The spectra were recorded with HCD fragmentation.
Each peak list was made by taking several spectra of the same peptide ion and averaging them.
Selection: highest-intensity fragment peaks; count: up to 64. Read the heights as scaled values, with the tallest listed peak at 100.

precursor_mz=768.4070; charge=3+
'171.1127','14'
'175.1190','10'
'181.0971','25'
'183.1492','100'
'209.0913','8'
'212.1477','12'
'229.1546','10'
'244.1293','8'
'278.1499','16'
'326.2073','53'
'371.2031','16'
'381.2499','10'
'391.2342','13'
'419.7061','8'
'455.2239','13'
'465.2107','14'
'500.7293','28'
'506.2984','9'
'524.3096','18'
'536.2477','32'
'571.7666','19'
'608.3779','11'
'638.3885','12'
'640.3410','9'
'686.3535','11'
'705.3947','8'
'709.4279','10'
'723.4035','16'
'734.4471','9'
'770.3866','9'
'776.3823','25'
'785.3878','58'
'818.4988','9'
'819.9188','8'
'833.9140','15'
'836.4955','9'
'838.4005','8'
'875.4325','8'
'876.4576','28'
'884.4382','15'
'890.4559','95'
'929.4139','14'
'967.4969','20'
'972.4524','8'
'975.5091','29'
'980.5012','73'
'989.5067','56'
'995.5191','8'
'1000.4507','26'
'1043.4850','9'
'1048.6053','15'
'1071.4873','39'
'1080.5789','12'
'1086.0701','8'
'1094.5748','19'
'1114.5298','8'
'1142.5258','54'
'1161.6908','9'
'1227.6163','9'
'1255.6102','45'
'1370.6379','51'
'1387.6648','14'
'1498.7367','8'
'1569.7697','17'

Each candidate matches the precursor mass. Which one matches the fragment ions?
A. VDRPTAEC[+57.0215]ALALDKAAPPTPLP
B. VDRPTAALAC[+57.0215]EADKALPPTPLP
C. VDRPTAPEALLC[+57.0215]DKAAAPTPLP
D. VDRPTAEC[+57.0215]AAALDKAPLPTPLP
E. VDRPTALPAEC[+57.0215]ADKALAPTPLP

Select D (VDRPTAEC[+57.0215]AAALDKAPLPTPLP).

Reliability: 99%
Peak annotations: y2 (229.1546); int DK (244.1293); y3 (326.2073); b3 (371.2031); b8^2+ (465.2107); b9^2+ (500.7293); y5-18 (506.2984); y5 (524.3096); b10^2+ (536.2477); b11^2+ (571.7666); b6 (640.3410); y7 (734.4471); b15-18^2+ (776.3823); b15^2+ (785.3878); b16^2+ (833.9140); b17^2+ (890.4559); b8 (929.4139); a9 (972.4524); b19-18^2+ (980.5012); b19^2+ (989.5067); b9 (1000.4507); a10 (1043.4850); y10 (1048.6053); b10 (1071.4873); b21-17^2+ (1086.0701); b21^2+ (1094.5748); a11 (1114.5298); b11 (1142.5258); y11 (1161.6908); a12 (1227.6163); b12 (1255.6102); b13 (1370.6379); b14 (1498.7367); b15 (1569.7697)